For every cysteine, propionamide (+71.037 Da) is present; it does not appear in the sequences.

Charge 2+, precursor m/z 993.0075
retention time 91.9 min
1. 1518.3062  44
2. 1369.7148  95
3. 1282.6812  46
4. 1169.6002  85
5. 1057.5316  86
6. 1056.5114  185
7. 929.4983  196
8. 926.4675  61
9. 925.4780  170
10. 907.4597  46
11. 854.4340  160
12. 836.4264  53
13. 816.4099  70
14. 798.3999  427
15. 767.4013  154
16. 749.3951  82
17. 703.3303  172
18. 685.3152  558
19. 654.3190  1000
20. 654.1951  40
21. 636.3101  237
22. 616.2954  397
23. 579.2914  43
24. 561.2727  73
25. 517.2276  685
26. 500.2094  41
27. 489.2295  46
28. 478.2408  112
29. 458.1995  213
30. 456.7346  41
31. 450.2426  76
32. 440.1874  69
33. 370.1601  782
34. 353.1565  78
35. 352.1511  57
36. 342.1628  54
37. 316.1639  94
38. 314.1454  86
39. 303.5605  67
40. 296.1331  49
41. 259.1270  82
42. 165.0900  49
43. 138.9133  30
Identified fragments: 1169.6002 [y9], 1282.6812 [y10 +L], 1369.7148 [y11 +S], 517.2276 [b5], 616.2954 [b6 +V], 703.3303 [b7 +S], 816.4099 [b8 +L], 929.4983 [b9 +L], 685.3152 [b7-H2O], 798.3999 [b8-H2O], 489.2295 [a5]
Sequence: SNLDSVSLLIDHVCSRR (toss-up, 40%); or another sequence or form (toss-up, 60%)
Observed mass: 1984.000 Da

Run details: Species: Bos taurus. Sample conditions: strain: German Holstein; material: kidney cortex and medulla; medium: total mixed ration, 15% crude protein. The sample was digested using trypsin. The mass spectrometer used for acquisition was Q Exactive HF.